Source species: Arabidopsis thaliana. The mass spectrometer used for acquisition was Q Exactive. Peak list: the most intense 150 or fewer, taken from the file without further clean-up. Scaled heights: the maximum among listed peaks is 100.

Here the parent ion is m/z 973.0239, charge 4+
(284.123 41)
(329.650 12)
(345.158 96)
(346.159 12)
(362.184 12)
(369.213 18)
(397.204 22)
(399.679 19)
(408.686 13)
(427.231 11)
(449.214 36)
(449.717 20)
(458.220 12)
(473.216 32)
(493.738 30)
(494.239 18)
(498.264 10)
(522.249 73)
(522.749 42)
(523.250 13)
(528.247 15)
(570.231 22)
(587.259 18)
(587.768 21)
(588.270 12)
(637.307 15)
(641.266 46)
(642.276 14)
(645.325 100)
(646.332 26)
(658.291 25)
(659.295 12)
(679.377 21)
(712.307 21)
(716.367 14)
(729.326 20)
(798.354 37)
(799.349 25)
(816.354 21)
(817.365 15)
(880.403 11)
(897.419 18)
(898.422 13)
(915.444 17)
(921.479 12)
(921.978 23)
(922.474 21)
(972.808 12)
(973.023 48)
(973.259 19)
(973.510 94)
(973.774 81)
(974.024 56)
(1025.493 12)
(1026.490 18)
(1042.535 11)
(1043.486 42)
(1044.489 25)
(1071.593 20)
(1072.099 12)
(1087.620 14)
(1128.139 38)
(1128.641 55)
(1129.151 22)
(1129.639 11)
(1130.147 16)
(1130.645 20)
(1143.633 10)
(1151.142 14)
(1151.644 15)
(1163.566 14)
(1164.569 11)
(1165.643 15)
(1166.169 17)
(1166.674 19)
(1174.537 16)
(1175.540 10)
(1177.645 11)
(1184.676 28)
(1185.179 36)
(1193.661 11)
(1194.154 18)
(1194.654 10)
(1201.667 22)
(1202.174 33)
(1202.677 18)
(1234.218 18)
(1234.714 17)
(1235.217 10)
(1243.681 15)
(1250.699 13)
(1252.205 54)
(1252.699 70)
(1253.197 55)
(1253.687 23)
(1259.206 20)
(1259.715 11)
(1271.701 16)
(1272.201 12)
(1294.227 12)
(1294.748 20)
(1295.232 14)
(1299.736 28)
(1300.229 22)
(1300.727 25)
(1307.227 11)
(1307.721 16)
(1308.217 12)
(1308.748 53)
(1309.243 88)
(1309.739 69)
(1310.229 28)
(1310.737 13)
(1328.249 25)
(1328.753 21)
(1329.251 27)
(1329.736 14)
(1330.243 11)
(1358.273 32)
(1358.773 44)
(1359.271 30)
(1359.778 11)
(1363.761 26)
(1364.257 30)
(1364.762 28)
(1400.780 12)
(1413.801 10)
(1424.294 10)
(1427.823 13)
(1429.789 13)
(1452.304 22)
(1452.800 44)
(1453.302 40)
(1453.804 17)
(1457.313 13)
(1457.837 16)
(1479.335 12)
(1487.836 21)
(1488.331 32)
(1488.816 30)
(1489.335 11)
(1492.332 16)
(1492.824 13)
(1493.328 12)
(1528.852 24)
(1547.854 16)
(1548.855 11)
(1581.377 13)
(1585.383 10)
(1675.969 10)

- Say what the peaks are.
  645.325,y6
716.367,y7 +A
1026.490,y11
1547.854,y16
1675.969,y17 +K
1151.142,y23++
1201.667,y24++ +T
1252.205,y25++ +T
1308.748,y26++ +L
1358.273,y27++ +V
1452.304,y29++ +GM
1487.836,y30++ +A
1243.681,y38+++
345.158,b3 +C(+57.02)AL
473.216,b4 +Q
587.259,b5 +N
658.291,b6 +A
729.326,b7 +A
816.354,b8 +S
915.444,b9 +V
1043.486,b11 +AG
1174.537,b12 +M
1299.736,y26-H2O++
1479.335,y30-NH3++
1528.852,y31-NH3++
570.231,b5-NH3
641.266,b6-NH3
712.307,b7-NH3
798.354,b8-H2O
897.419,b9-H2O
1025.493,b11-H2O
973.023,precursor++++
284.123,internal PEG
397.204,internal PEGL
427.231,internal ALQN
528.247,internal PEGLM
346.159,b3 isotope
588.270,b5 isotope
642.276,b6-NH3 isotope
646.332,y6 isotope
659.295,b6 isotope
799.349,b8-H2O isotope
817.365,b8 isotope
898.422,b9-H2O isotope
973.259,precursor++++ isotope
1044.489,b11 isotope
1151.644,y23++ isotope
1175.540,b12 isotope
1202.174,y24++ isotope
1202.677,y24++ 2nd isotope
1252.699,y25++ isotope
1253.197,y25++ 2nd isotope
1253.687,y25++ 3rd isotope
1300.229,y26-H2O++ isotope
1300.727,y26-H2O++ 2nd isotope
1309.243,y26++ isotope
1309.739,y26++ 2nd isotope
1310.229,y26++ 3rd isotope
1358.773,y27++ isotope
1359.271,y27++ 2nd isotope
1359.778,y27++ 3rd isotope
1452.800,y29++ isotope
1453.302,y29++ 2nd isotope
1453.804,y29++ 3rd isotope
1488.331,y30++ isotope
1488.816,y30++ 2nd isotope
1489.335,y30++ 3rd isotope
1548.855,y16 isotope

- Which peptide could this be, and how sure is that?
  1) C(+57.02)ALQNAASVAGMVLTTQAIVVDKPKPKAPAAAAPEGLMV: 99%

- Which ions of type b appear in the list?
  b3, b4, b5, b6, b7, b8, b9, b11 and b12.

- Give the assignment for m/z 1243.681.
  The ion observed at m/z 1243.681 is y38+++. It represents the last 38 residues (ALQNAASVAGMVLTTQAIVVDKPKPKAPAAAAPEGLMV), charge 3+.

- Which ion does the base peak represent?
  The ion y6 accounts for m/z 645.325: the last 6 residues (PEGLMV), charge 1+.

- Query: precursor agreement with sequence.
  m/z calculated: 973.0242. Resulting error: -0.3 ppm.